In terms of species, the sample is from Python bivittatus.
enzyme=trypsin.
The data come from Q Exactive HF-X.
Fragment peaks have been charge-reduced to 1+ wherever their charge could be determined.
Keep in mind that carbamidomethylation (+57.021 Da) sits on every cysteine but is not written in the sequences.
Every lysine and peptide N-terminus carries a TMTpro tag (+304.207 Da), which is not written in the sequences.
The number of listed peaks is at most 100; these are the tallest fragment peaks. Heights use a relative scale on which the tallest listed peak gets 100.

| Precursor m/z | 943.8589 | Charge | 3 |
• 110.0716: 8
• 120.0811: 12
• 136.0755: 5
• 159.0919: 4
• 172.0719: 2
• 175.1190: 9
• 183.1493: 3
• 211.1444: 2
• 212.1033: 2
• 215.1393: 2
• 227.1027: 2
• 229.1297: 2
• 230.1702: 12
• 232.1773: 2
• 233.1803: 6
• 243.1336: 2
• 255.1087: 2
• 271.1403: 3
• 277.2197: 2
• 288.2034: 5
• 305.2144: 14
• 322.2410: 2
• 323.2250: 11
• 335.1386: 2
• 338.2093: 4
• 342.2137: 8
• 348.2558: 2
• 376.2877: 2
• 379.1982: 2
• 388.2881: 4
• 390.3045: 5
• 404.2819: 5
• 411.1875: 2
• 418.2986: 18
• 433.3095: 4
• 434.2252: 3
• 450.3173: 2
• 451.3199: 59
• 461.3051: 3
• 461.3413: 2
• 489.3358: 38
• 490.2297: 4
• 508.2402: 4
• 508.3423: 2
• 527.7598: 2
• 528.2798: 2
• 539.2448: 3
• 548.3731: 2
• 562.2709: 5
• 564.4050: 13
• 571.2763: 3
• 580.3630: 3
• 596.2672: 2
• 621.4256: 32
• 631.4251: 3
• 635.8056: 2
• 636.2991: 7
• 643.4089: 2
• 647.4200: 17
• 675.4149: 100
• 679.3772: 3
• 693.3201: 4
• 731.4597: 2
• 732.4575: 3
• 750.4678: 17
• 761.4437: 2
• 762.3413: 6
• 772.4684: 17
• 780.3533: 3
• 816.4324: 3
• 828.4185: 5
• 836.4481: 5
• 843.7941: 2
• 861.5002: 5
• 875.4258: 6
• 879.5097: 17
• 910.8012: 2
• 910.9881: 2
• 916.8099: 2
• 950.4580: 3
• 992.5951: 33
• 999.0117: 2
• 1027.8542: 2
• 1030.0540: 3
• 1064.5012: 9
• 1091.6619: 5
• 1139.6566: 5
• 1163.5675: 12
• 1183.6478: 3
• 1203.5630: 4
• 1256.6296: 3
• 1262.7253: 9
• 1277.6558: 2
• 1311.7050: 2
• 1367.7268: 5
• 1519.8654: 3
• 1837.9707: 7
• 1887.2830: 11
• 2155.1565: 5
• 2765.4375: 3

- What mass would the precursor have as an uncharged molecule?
  2828.555 Da; that is (m/z − 1.00728) times 3.

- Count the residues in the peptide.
  A total of 21 residues.

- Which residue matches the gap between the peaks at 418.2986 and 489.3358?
  Subtraction gives 71.0372, which matches the residue mass of alanine (A) (71.0371).

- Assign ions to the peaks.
  451.3199 = y1+, 564.4050 = y2+, 621.4256 = y3+, 750.4678 = y4+, 879.5097 = y5+, 992.5951 = y6+, 1091.6619 = y7+, 1262.7253 = y9+, 1519.8654 = y12+, 2155.1565 = y18+, 418.2986 = b1+, 489.3358 = b2+, 675.4149 = b3+, 772.4684 = b4+, 1367.7268 = b10+, 1837.9707 = b15+, 433.3095 = y1-H2O+, 732.4575 = y4-H2O+, 861.5002 = y5-H2O+, 390.3045 = a1+, 461.3413 = a2+, 647.4200 = a3+, 172.0719 = GN internal, 215.1393 = LE-CO internal, 243.1336 = LE internal, 271.1403 = GNV internal, 379.1982 = PPPS internal, 411.1875 = PPSE internal, 508.2402 = PPPSE internal, 539.2448 = PPSEQ internal, 596.2672 = PPSEQG internal, 636.2991 = PPPSEQ internal, 159.0919 = immonium W, 305.2144 = cleaved tag

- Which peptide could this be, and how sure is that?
  IAWPPPSEQGSLGNVLEEGIK, 99%

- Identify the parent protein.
  LIM domain and actin-binding protein 1 (LIMA1, A0A9F2R0J9), residues 205 to 225.

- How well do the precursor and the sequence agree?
  Theoretical m/z = 943.8596, thus error = -0.7 ppm.